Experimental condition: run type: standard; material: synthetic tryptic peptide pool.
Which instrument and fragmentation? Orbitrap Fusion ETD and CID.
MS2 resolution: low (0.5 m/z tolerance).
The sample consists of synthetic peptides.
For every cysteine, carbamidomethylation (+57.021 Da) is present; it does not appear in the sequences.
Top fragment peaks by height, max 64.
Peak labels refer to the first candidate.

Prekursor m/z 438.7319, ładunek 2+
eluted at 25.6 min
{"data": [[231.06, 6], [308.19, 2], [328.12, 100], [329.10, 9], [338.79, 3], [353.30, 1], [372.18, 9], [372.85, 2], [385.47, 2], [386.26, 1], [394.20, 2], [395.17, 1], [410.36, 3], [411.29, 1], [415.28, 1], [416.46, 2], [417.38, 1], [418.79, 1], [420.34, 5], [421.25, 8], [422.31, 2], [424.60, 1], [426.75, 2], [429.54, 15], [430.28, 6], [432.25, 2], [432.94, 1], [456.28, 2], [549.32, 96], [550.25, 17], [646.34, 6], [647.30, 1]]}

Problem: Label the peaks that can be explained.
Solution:
  231.06 y2
  328.12 y3
  372.18 b7 2+
  410.36 y7 2+
  421.25 b4
  422.31 b4 isotope
  429.54 precursor-H2O 2+
  456.28 y4
  549.32 b5
  550.25 b5 isotope
  646.34 b6
  647.30 b6 isotope

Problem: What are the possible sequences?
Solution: GHLLQPPD (99%)

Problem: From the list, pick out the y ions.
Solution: y2, y3, y4 and y7.

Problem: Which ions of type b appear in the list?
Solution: b4, b5, b6 and b7.

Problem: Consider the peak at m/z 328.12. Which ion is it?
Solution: The peak at m/z 328.12 is assigned to y3, which represents the last 3 residues (PPD), charge 1+.